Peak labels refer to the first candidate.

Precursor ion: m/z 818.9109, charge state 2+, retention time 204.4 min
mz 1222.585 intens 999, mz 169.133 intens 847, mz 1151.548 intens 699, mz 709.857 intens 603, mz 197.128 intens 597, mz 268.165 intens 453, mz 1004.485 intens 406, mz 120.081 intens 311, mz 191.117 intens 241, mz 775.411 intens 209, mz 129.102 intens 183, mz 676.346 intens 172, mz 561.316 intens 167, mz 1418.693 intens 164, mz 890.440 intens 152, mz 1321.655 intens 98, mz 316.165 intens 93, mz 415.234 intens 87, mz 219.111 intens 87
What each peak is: 120.08 immonium F; 169.13 int(PV-28); 191.12 a2; 197.13 int(PV); 219.11 b2; 268.17 int(PVA); 316.17 b3; 415.23 b4; 561.32 y4; 676.35 y5; 709.86 y12^2+; 775.41 y6; 890.44 y7; 1004.49 y8; 1151.55 y9; 1222.59 y10; 1321.66 y11
Proposed sequence: AFPVAFNDVDLC[Carbamidomethyl]LR
Posterior probability: 0.99
Runners-up: none found
Cleavages seen: 9 of 13; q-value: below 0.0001; Source protein: Glycosyl transferase, group 2 family protein (PP_1792, Q88LY4); Order not fixed by the main ion series: A1-F2, L11-R14

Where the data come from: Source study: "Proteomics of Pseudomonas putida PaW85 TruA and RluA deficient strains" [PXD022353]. The sample is from Pseudomonas putida KT2440. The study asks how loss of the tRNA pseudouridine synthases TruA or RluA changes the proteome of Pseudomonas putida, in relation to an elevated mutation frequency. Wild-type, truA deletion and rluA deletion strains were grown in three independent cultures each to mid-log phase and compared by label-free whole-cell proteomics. Conditions of this sample: strain: PaW85 (KT2440 isogenic); material: whole cells; genotype: wild type; medium: M9 glucose + casamino acids; time: mid-log phase. The digestion used trypsin. Mass spectrometer used: LTQ Orbitrap XL.